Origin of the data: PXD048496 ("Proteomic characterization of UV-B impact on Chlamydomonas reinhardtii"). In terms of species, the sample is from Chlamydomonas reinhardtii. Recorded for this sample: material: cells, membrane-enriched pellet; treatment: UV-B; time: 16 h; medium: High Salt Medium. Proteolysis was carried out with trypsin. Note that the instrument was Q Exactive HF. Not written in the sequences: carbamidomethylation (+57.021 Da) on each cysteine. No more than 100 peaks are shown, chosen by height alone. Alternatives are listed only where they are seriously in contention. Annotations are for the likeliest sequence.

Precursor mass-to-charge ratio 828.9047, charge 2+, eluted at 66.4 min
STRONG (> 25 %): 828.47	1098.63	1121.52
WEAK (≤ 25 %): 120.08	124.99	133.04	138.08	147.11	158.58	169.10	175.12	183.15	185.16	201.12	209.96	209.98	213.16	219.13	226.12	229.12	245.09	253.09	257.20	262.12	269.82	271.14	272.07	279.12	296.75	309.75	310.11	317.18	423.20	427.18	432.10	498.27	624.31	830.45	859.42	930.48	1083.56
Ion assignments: 175.12 y1, 1121.52 y10, 253.09 b2, 310.11 b3, 423.20 b4
Assignment: [Formyl]-SHGLINDSIGDMLTR 0.40